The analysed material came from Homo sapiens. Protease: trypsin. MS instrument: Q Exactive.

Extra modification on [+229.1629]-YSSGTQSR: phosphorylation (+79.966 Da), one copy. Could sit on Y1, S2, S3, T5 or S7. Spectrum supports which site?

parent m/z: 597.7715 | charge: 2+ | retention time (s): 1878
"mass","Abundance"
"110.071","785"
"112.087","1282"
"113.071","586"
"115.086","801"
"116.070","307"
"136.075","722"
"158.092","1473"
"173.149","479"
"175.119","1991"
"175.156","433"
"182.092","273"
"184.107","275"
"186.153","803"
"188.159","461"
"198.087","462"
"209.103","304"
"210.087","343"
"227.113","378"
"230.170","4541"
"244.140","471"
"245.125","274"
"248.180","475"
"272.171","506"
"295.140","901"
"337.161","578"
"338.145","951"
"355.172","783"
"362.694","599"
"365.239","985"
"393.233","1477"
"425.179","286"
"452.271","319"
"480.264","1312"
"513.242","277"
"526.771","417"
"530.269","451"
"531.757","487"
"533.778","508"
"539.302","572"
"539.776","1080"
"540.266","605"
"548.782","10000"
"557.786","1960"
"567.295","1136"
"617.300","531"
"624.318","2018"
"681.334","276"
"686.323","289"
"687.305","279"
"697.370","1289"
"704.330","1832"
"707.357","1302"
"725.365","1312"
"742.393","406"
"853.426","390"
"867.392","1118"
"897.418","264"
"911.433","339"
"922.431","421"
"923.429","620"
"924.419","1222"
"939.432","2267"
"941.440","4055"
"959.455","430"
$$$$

Result: site S7, [+229.1629]-YSSGTQS[+79.9663]R. The signal assigned to b5 at 725.365 and b6 at 853.426 is compatible with S7 and not with T5. b3 at 567.295, b4 at 624.318 and b5 at 725.365 can be explained by S7 but not by S3. S7 fits b2 at 480.264, b4 at 624.318 and b5 at 725.365; the alternative, S2, fails to.

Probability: 99%
Assignments: parent-H3PO4(2+) = 548.782, cleaved tag = 230.170, b4 = 624.318, y1 = 175.119, y7-H3PO4 = 704.330, b1 = 393.233, y1-NH3 = 158.092, b2 = 480.264, b5 = 725.365, b5-H2O = 707.357, a5 = 697.370, imm. R-NH3 = 112.087, b3 = 567.295, a1 = 365.239, imm. Y = 136.075, a3 = 539.302, y6-H3PO4 = 617.300, y2-H3PO4 = 244.140, y5-H3PO4 = 530.269, b6 = 853.426, a2 = 452.271